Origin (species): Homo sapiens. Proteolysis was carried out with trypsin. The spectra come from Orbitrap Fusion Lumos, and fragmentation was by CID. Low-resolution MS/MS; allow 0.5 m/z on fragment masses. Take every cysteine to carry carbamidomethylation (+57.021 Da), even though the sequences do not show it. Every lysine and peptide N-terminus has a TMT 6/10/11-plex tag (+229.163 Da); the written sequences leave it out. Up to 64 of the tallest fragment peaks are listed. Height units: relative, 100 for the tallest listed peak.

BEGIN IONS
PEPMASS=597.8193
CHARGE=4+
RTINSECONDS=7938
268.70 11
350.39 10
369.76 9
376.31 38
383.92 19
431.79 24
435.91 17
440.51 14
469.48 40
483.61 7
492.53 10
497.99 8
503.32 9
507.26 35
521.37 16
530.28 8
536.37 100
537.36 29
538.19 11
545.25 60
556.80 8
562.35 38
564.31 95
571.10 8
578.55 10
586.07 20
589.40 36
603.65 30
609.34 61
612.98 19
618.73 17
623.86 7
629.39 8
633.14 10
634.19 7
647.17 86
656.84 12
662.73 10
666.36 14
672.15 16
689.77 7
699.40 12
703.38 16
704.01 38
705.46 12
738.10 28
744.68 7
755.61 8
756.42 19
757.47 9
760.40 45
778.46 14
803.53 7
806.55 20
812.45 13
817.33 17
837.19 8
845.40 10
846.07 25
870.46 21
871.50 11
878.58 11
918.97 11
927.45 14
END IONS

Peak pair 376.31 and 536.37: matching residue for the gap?
The separation is 160.06, consistent with cysteine (C) with carbamidomethylation at residue mass 160.03.

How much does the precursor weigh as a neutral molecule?
Using (m/z − 1.00728) × 4, the mass is 2387.248 Da.

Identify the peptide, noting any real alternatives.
{"DGQVHLFEHILNGYCK": "almost certain, 99%"}

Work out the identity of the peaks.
[(268.70, "y2^2"), (350.39, "y3^2"), (376.31, "y1"), (383.92, "b5^2"), (435.91, "y5^2"), (440.51, "b6^2"), (469.48, "b10^3"), (492.53, "y6^2"), (507.26, "b11^3"), (530.28, "b3"), (536.37, "y2"), (537.36, "y2 iso1"), (545.25, "b12^3"), (564.31, "b13^3"), (578.55, "b8^2"), (629.39, "b4"), (647.17, "b9^2"), (699.40, "y3"), (703.38, "b10^2"), (755.61, "y10^2"), (756.42, "y4"), (757.47, "y4 iso1"), (760.40, "b11^2"), (817.33, "b12^2"), (845.40, "b13^2"), (870.46, "y5"), (871.50, "y5 iso1")]

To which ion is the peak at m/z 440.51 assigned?
The ion observed at m/z 440.51 is b6^2. It represents the first 6 residues (DGQVHL), charge 2+.

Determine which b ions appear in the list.
b3, b4, b5, b6, b8, b9, b10, b11, b12 and b13.

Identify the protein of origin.
WD repeat-containing protein 43 (WDR43, Q15061), residues 293 to 308.